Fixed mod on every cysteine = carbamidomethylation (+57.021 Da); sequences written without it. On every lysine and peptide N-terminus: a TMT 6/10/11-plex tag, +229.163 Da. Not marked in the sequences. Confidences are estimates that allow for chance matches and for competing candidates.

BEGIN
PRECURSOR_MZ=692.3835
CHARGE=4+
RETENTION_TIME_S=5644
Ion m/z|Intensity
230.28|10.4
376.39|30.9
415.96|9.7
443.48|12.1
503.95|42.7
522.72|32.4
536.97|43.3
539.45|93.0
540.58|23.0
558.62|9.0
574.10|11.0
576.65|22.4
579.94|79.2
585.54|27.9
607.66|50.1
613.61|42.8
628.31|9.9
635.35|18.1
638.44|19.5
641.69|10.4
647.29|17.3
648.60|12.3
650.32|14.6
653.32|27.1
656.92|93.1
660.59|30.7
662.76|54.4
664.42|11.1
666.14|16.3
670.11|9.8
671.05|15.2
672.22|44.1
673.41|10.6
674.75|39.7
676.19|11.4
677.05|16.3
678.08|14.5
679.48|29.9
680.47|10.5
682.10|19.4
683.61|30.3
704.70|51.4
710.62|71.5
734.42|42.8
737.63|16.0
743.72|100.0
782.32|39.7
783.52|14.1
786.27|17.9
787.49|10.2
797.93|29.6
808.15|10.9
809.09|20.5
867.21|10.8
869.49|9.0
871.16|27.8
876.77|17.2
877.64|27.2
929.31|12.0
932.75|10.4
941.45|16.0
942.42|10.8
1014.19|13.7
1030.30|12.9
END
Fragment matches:
376.39 y1 +K
539.45 y2 +Y
638.44 y3 +V
782.32 y5 +SG
941.45 y12^2
628.31 y12^3
672.22 b4
786.27 b5 +N
503.95 b9^3
536.97 b10^3 +V
579.94 b11^3 +E
613.61 b12^3 +T
710.62 b15^3 +FSG
743.72 b16^3 +V
540.58 y2 isotope
673.41 b4 isotope
Suggested sequence: AQQN(deam)NVEHKVETFSGVYK
Posterior probability: 55%
Next best: AQQ(deam)NNVEHKVETFSGVYK - 15%; AQQNN(deam)VEHKVETFSGVYK - 15%; AQ(deam)QNNVEHKVETFSGVYK - 15%
Source protein: Small ribosomal subunit protein eS7 (RPS7, P62081)

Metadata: Sample from Homo sapiens. The protease used was trypsin. Which instrument and fragmentation? Orbitrap Fusion and CID. Fragment tolerance: 0.5 m/z.